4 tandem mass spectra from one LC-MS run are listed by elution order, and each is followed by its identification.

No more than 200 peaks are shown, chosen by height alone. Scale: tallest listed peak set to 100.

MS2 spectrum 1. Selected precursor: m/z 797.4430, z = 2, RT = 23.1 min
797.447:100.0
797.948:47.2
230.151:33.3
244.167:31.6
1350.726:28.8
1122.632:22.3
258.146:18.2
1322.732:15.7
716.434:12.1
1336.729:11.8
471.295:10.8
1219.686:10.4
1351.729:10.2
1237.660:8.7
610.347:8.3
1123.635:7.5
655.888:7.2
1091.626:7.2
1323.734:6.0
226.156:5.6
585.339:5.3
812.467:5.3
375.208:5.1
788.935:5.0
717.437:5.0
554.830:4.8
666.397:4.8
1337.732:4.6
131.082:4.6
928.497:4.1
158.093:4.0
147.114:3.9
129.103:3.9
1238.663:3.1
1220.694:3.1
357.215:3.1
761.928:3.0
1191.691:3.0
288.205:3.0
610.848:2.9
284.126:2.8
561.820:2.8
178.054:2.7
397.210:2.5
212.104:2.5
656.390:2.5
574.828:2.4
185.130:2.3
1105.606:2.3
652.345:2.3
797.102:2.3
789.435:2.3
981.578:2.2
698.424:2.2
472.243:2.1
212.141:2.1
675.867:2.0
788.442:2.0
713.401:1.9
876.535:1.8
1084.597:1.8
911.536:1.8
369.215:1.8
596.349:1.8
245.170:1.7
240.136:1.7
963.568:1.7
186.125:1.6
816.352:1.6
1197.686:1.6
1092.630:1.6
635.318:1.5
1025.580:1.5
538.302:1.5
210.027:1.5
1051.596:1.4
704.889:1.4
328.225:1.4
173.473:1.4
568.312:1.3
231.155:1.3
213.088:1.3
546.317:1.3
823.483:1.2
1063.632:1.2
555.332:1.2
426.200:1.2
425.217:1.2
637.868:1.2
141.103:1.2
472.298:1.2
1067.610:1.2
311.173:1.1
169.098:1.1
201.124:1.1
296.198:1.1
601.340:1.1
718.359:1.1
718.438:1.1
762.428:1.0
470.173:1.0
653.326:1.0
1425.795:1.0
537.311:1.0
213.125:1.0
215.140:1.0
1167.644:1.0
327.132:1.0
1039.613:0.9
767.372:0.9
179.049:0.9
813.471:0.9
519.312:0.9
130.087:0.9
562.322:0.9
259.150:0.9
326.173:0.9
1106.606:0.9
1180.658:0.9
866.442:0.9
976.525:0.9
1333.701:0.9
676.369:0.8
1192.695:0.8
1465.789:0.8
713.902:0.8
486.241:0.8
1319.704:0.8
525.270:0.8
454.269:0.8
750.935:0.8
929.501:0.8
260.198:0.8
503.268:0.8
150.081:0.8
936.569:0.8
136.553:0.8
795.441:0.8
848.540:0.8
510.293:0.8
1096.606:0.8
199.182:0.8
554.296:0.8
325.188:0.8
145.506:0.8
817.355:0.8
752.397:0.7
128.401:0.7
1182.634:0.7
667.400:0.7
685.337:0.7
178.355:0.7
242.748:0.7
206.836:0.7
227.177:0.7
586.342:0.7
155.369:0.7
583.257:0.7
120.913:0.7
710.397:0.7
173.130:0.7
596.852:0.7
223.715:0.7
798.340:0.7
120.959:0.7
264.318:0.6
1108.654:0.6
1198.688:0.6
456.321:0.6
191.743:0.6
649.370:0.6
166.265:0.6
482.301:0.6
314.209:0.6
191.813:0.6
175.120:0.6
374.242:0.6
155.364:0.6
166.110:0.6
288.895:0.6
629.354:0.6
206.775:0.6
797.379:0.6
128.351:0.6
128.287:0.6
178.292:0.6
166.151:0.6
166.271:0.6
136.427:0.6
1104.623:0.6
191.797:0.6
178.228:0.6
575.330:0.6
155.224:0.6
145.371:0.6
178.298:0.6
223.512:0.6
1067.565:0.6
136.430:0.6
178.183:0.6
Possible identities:
* APDIIRPLSQQMPK: near certain
Molecular formula: C70H120N20O20S
Neutral mass: 1592.871 Da
Assigned peaks:
129.103 → y(1)-H2O
130.087 → y(1)-NH3
141.103 → a(2)
147.114 → y(1)
169.098 → b(2)
226.156 → y(2)-H2O
244.167 → y(2)
245.170 → y(2) 13C
284.126 → b(3)
326.173 → internal-PDI
369.215 → a(4)
375.208 → y(3)
397.210 → b(4)
482.301 → a(5)
486.241 → y(4)-NH3
503.268 → y(4)
510.293 → b(5)
537.311 → b(10)-H2O++
546.317 → b(10)++
554.296 → internal-PLSQQ
601.340 → b(11)-H2O++
610.347 → b(11)++
610.848 → b(11)++ 13C
649.370 → b(6)-NH3
655.888 → y(11)++
656.390 → y(11)++ 13C
666.397 → b(6)
667.400 → b(6) 13C
675.867 → b(12)++
676.369 → b(12)++ 13C
685.337 → internal-PLSQQM
704.889 → y(12)-NH3++
713.401 → y(12)++
713.902 → y(12)++ 13C
718.359 → y(6)
761.928 → y(13)++
762.428 → y(13)++ 13C
788.442 → precursor-H2O++
788.935 → precursor-NH3++
789.435 → precursor-NH3++ 13C
797.447 → precursor++
797.948 → precursor++ 13C
848.540 → a(8)
876.535 → b(8)
928.497 → y(8)
929.501 → y(8) 13C
963.568 → b(9)
1063.632 → a(10)
1067.565 → y(9)-NH3
1084.597 → y(9)
1091.626 → b(10)
1092.630 → b(10) 13C
1180.658 → y(10)-NH3
1191.691 → a(11)
1192.695 → a(11) 13C
1197.686 → y(10)
1198.688 → y(10) 13C
1219.686 → b(11)
1220.694 → b(11) 13C
1322.732 → a(12)
1323.734 → a(12) 13C
1333.701 → b(12)-NH3
1350.726 → b(12)
1351.729 → b(12) 13C
1425.795 → y(12)

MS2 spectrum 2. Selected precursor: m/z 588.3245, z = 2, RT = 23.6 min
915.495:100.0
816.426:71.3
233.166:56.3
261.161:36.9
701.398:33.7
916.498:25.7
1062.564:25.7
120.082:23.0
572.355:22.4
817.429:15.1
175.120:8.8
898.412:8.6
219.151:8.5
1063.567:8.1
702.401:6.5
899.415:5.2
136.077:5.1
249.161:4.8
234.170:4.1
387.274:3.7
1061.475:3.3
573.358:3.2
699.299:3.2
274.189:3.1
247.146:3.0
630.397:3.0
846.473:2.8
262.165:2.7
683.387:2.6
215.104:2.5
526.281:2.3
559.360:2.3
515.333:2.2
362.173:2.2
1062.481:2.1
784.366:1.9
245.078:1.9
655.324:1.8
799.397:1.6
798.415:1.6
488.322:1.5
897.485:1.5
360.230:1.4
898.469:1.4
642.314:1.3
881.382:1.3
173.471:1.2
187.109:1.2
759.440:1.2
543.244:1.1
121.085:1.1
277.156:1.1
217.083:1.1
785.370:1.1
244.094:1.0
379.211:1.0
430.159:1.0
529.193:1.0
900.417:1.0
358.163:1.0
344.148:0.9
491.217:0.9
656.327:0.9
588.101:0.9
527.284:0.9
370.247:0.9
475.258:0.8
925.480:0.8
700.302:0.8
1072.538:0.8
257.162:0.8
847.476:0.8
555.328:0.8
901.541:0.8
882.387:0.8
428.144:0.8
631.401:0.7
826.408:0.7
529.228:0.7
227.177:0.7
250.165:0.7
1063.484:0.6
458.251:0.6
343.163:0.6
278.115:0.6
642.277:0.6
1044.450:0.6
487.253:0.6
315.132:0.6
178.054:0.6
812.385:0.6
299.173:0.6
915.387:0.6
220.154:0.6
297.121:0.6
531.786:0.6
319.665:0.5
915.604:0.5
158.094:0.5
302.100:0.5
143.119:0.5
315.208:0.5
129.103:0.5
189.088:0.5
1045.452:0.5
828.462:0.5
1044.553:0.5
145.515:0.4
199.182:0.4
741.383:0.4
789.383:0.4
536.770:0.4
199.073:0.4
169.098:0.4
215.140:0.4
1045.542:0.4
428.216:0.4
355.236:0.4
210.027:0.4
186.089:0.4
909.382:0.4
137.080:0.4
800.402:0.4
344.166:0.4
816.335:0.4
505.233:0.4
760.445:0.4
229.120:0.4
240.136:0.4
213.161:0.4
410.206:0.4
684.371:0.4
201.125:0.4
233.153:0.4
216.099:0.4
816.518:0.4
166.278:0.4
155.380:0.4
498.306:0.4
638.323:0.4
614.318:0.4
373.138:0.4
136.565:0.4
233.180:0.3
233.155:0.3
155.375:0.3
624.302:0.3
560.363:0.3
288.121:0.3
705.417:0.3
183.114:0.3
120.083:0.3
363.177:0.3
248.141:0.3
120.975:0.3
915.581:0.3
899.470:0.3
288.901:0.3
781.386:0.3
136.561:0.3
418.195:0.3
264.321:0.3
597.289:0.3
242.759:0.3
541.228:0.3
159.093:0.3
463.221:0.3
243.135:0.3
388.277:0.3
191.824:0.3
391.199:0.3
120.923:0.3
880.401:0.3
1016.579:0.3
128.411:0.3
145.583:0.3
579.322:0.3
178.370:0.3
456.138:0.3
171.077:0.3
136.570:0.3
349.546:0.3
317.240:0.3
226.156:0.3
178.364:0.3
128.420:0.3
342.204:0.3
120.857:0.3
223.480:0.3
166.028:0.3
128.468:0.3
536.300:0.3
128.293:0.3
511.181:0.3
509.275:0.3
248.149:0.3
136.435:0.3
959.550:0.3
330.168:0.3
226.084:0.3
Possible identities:
* IFVDEGQLVR: near certain
Molecular formula: C53H86N14O16
Neutral mass: 1174.634 Da
Assigned peaks:
120.082 → imm F
158.094 → y(1)-NH3
175.120 → y(1)
186.089 → internal-GQ
187.109 → internal-VD-CO
213.161 → internal-LV
215.104 → internal-VD
217.083 → internal-DE-CO
219.151 → internal-FV-CO
220.154 → internal-FV-CO 13C
233.166 → a(2)
234.170 → a(2) 13C
245.078 → internal-DE
247.146 → internal-FV
248.149 → internal-FV 13C
257.162 → y(2)-NH3
261.161 → b(2)
262.165 → b(2) 13C
274.189 → y(2)
297.121 → internal-EGQ-H2O
299.173 → internal-GQL
302.100 → internal-DEG
315.132 → internal-EGQ
344.148 → internal-VDE
360.230 → b(3)
362.173 → internal-FVD
363.177 → internal-FVD 13C
370.247 → y(3)-NH3
387.274 → y(3)
388.277 → y(3) 13C
428.216 → internal-EGQL
430.159 → internal-DEGQ
458.251 → y(8)++
475.258 → b(4)
491.217 → internal-FVDE
498.306 → y(4)-NH3
515.333 → y(4)
531.786 → y(9)++
555.328 → y(5)-NH3
572.355 → y(5)
573.358 → y(5) 13C
579.322 → precursor-H2O++
683.387 → y(6)-H2O
684.371 → y(6)-NH3
701.398 → y(6)
702.401 → y(6) 13C
789.383 → b(7)
798.415 → y(7)-H2O
799.397 → y(7)-NH3
800.402 → y(7)-NH3 13C
816.426 → y(7)
817.429 → y(7) 13C
897.485 → y(8)-H2O
898.469 → y(8)-NH3
899.470 → y(8)-NH3 13C
915.495 → y(8)
916.498 → y(8) 13C
1044.553 → y(9)-H2O
1045.542 → y(9)-NH3
1062.564 → y(9)
1063.567 → y(9) 13C

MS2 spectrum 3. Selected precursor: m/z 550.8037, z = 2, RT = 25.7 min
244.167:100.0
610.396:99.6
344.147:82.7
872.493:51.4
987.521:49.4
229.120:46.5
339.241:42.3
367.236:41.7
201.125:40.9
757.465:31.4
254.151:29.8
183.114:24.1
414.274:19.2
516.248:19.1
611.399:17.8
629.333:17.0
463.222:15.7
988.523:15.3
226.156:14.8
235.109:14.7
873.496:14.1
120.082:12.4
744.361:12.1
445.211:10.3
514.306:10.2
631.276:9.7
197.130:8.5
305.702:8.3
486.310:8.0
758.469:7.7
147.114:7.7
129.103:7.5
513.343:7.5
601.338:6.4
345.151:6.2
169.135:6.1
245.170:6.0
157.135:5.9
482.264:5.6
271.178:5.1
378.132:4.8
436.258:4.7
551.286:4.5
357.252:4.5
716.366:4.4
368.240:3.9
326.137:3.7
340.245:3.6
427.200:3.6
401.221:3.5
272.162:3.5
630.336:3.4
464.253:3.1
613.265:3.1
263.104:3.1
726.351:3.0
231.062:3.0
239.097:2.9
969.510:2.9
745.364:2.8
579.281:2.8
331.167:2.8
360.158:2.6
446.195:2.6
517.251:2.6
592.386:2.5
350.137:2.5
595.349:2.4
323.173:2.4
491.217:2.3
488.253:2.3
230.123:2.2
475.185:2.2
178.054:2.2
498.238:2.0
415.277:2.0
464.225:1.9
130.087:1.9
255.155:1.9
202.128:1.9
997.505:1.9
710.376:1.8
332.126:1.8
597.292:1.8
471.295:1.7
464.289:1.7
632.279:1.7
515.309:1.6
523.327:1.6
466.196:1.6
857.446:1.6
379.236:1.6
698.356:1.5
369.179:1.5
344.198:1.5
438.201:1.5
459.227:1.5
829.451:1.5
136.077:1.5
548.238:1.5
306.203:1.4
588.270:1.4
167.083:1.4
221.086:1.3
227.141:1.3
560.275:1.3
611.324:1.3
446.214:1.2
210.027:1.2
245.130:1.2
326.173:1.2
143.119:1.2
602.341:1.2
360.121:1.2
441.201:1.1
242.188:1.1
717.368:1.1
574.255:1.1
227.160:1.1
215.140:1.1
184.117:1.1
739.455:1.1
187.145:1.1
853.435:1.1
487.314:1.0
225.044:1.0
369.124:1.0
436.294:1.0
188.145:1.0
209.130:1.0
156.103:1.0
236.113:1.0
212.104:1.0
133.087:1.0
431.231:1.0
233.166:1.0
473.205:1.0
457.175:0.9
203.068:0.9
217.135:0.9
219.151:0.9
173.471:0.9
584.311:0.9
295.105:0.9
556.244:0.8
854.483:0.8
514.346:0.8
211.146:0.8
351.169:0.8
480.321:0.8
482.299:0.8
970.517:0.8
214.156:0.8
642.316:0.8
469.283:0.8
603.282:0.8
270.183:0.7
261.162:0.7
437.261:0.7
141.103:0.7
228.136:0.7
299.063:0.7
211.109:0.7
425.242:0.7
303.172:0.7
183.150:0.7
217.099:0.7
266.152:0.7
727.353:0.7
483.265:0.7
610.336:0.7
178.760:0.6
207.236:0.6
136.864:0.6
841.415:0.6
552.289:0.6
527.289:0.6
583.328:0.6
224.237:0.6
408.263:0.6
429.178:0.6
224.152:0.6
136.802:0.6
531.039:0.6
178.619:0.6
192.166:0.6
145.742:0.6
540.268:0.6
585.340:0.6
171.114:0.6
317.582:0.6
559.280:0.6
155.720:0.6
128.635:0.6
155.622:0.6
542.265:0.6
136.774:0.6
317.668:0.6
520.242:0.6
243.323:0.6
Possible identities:
* LDDFPVGIPK: near certain
Molecular formula: C52H81N11O15
Protein match: Putative rieske (2Fe-2S) subunit of the bc1 complex (isp, Q1Q1H3)
Location: 53-62
Neutral mass: 1099.593 Da
Assigned peaks:
120.082 → imm F
129.103 → y(1)-H2O
130.087 → y(1)-NH3
143.119 → internal-GI-CO
147.114 → y(1)
169.135 → internal-PV-CO
171.114 → internal-GI
183.150 → internal-IP-CO
197.130 → internal-PV
201.125 → a(2)
202.128 → a(2) 13C
203.068 → internal-DD-CO
211.109 → b(2)-H2O
211.146 → internal-IP
217.135 → internal-FP-CO
226.156 → y(2)-H2O
227.141 → y(2)-NH3
227.160 → y(2)-H2O 13C
229.120 → b(2)
230.123 → b(2) 13C
231.062 → internal-DD
235.109 → internal-DF-CO
236.113 → internal-DF-CO 13C
244.167 → y(2)
245.130 → internal-FP
245.170 → y(2) 13C
254.151 → internal-PVG
255.155 → internal-PVG 13C
263.104 → internal-DF
270.183 → internal-VGI
305.702 → y(6)++
306.203 → y(6)++ 13C
326.137 → b(3)-H2O
339.241 → y(3)-H2O
340.245 → y(3)-H2O 13C
344.147 → b(3)
344.198 → internal-FPV
345.151 → b(3) 13C
357.252 → y(3)
360.158 → internal-DFP
367.236 → internal-PVGI
368.240 → internal-PVGI 13C
378.132 → internal-DDF
379.236 → y(7)++
401.221 → internal-FPVG
414.274 → y(4)
415.277 → y(4) 13C
459.227 → internal-DFPV
463.222 → a(4)
464.225 → a(4) 13C
464.289 → internal-PVGIP
473.205 → b(4)-H2O
475.185 → internal-DDFP
491.217 → b(4)
513.343 → y(5)
514.346 → y(5) 13C
560.275 → a(5)
588.270 → b(5)
610.396 → y(6)
611.399 → y(6) 13C
716.366 → a(7)
717.368 → a(7) 13C
726.351 → b(7)-H2O
727.353 → b(7)-H2O 13C
744.361 → b(7)
745.364 → b(7) 13C
757.465 → y(7)
758.469 → y(7) 13C
829.451 → a(8)
854.483 → y(8)-H2O
857.446 → b(8)
872.493 → y(8)
873.496 → y(8) 13C
969.510 → y(9)-H2O
970.517 → y(9)-H2O 13C
987.521 → y(9)
988.523 → y(9) 13C

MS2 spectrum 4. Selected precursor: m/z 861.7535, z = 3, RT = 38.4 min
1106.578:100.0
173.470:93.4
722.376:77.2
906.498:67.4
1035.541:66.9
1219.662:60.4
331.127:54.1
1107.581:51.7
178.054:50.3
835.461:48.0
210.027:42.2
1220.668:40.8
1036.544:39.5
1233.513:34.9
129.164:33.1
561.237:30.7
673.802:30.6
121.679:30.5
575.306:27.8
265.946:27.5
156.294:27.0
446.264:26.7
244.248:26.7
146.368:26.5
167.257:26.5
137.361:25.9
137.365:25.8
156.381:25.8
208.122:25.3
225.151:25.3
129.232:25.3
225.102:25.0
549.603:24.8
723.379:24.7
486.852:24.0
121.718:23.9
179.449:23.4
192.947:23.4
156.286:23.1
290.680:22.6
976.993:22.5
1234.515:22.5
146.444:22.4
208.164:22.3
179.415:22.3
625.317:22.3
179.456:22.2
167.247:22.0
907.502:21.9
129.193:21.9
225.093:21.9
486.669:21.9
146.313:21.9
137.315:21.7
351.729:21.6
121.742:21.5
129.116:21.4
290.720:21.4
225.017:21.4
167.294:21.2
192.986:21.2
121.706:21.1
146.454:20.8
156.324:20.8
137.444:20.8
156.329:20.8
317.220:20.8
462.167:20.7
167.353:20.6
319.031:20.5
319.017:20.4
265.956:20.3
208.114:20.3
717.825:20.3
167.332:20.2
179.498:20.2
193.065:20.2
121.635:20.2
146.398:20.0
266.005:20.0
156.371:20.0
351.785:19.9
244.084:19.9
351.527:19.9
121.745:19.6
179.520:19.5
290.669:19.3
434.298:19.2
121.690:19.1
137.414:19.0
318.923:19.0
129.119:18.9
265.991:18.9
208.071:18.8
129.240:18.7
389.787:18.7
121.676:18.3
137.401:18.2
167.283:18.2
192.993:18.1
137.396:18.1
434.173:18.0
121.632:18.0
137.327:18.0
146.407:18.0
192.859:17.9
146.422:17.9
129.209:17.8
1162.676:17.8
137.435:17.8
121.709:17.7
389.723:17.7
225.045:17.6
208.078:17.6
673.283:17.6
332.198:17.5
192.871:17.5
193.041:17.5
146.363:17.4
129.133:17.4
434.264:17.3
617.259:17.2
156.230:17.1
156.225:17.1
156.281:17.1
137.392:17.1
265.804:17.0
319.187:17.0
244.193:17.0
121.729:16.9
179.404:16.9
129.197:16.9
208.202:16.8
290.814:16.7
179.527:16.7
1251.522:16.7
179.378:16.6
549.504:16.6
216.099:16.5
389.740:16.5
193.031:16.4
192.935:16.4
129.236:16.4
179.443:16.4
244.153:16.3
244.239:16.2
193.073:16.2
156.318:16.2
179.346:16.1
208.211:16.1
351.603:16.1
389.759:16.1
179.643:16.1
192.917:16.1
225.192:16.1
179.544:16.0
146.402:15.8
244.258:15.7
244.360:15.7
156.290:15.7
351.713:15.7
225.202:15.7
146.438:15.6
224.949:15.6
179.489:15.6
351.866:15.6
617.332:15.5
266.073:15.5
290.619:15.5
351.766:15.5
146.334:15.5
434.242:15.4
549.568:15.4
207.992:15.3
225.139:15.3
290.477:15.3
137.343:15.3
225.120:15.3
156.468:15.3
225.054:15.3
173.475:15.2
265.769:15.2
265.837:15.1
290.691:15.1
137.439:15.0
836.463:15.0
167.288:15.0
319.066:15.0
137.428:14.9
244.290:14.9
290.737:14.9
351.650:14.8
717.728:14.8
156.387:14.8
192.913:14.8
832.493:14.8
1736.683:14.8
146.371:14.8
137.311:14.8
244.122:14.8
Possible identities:
* TNDMVGDGTSTATILAEAIFEEGLK: near certain
Molecular formula: C110H179N27O42S
Protein match: Chaperonin GroEL (groEL, Q1PZK4)
Location: 81-105
Neutral mass: 2582.239 Da
Assigned peaks:
216.099 → b(2)
317.220 → y(3)
331.127 → b(3)
332.198 → internal-AIF
434.173 → a(4)
446.264 → y(4)
462.167 → b(4)
561.237 → b(5)
575.306 → y(5)
722.376 → y(6)
723.379 → y(6) 13C
835.461 → y(7)
836.463 → y(7) 13C
906.498 → y(8)
907.502 → y(8) 13C
1035.541 → y(9)
1036.544 → y(9) 13C
1106.578 → y(10)
1107.581 → y(10) 13C
1219.662 → y(11)
1220.668 → y(11) 13C
1233.513 → b(13)-H2O
1234.515 → b(13)-H2O 13C
1251.522 → b(13)

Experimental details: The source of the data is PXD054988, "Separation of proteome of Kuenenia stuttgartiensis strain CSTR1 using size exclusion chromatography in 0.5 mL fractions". The sample originates from Candidatus Kuenenia stuttgartensis. Conditions of this sample: run type: fraction series; strain: CSTR1; material: cell extract; extract: size exclusion fraction F3 (0.5 mL); fraction: F3. Peptides were generated by digestion with trypsin. These are HCD spectra acquired on Orbitrap Fusion.